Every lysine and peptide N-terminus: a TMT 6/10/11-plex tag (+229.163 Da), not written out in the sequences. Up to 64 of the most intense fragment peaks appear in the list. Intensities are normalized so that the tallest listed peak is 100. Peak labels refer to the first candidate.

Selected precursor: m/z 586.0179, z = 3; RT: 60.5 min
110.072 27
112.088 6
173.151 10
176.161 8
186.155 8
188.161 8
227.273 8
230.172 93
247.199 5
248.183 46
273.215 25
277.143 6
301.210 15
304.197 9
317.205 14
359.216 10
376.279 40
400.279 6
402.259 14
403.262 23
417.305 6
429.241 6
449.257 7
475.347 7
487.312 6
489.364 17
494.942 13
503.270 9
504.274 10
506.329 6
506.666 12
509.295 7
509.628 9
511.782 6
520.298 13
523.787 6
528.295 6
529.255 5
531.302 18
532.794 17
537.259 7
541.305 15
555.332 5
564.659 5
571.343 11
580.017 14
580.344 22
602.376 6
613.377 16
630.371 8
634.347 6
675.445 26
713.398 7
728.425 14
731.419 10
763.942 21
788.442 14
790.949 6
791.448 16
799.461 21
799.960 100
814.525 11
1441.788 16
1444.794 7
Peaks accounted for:
- 376.279: y1
- 489.364: y2
- 675.445: y3
- 613.377: y8^2
- 728.425: y10^2
- 301.210: b1
- 402.259: b2
- 531.302: b3
- 630.371: b4
- 731.419: b5
- 788.442: b6
- 541.305: b8^2
- 634.347: b9^2
- 814.525: y4-NH3
- 555.332: y7-NH3^2
- 532.794: b8-NH3^2
- 273.215: a1
- 602.376: a4
- 580.017: prec-H2O^3
- 580.344: prec-NH3^3
- 110.072: imm H
- 112.088: imm R-NH3
- 230.172: intact tag
Top candidate: ATEVTGHRWLK
Chance of being right: 0.99
Mods: only the fixed ones | Elemental formula: C74[13C]8H132N20[15N]2O20 | Precursor mass error: +6.9 ppm | Intensity explained: 46% | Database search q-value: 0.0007 | From protein: Basigin (BSG, P35613) | Position in protein: 163-173 | Taxon: Homo sapiens

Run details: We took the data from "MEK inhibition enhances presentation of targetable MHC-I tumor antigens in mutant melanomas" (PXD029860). organism=Homo sapiens. Experimental condition: strain: SK-MEL-28; material: melanoma cells. For digestion, trypsin was used. Precursors were fragmented using HCD; instrument: Orbitrap Exploris 480.